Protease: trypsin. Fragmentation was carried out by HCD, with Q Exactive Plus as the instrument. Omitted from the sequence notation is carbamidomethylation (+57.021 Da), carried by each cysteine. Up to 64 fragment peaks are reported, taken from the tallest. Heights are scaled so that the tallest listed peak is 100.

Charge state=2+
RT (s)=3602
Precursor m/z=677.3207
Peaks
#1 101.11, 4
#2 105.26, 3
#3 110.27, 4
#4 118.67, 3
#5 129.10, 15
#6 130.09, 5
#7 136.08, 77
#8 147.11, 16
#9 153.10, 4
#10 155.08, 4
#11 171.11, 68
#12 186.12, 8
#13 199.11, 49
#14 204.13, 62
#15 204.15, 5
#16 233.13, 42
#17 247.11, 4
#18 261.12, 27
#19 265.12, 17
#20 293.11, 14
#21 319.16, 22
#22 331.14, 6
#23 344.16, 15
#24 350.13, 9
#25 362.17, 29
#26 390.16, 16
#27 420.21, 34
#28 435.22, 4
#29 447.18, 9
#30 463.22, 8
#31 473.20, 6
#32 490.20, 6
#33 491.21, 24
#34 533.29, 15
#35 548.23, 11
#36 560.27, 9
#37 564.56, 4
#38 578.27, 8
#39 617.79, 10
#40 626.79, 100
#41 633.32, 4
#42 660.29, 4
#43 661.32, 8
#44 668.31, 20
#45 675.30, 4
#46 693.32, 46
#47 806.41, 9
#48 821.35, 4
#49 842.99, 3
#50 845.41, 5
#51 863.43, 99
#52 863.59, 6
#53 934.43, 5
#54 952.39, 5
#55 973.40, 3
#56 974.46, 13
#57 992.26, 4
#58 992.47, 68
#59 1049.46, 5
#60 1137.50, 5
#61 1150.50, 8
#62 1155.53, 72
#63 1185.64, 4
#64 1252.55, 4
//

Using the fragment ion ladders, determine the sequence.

With a charge of 2+, the precursor at m/z 677.3207 amounts to 1352.627 Da as a neutral molecule.

y ladder (C-terminus first), start = water + proton (19.018):
y1 147.11: +128.09 = K
y2 204.13: +57.02 = G
y3 319.16: +115.03 = perhaps D
y4 420.21: +101.05 = T
y5 533.29: +113.08 = L/I
y6 693.32: +160.03 = C(+57.02)
y7 806.41: +113.09 = L/I
y8 863.43: +57.02 = G
y9 992.47: +129.04 = E
y10 1155.53: +163.06 = Y
What is left from the last y ion to MH+: 198.10 = a gap, perhaps P + T

b fragments, read from the N-terminus, starting with one proton (1.007):
b2 199.11: +198.10 = a gap, perhaps P + T
b3 362.17: +163.06 = Y
b4 491.21: +129.04 = E
b5 548.23: +57.02 = G
b6 661.32: +113.09 = L/I
b7 821.35: +160.03 = C(+57.02)
b8 934.43: +113.08 = L/I
b10 1150.50: +216.07 = a gap, perhaps D + T, or E + S
Last b -> MH+ - H2O (whole peptide): 185.12 = a gap, perhaps G + K

These steps get as far as [gap 198.10]YEGLCLT[gap 115.03]GK, leaving the gaps open. Any L could be I.

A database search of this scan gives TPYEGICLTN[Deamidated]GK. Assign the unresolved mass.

The gap of 198.10 is TP, calculated 198.100.
The gap of 115.03 is N[Deamidated], calculated 115.027.
The whole peptide comes to 1352.628 Da, against 1352.627 measured.

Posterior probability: 0.99
Marked peaks:
101.11	immonium K
129.10	y1-H2O
130.09	y1-NH3
136.08	immonium Y
147.11	y1
171.11	a2
186.12	y2-H2O
199.11	b2
204.13	y2
233.13	int. PY-CO
261.12	int. PY
265.12	int. YE-CO
293.11	int. YE
319.16	y3
331.14	int. GIC
344.16	b3-H2O
350.13	int. YEG
362.17	b3
390.16	int. PYE
420.21	y4
447.18	int. PYEG
463.22	a4
473.20	b4-H2O
490.20	int. CLTN[Deamidated]
491.21	b4
533.29	y5
548.23	b5
560.27	int. PYEGI
578.27	y10 2+
617.79	y11-H2O 2+
626.79	y11 2+
633.32	a6
661.32	b6
668.31	precursor-H2O 2+
693.32	y6
806.41	y7
821.35	b7
863.43	y8
934.43	b8
974.46	y9-H2O
992.47	y9
1150.50	b10
1155.53	y10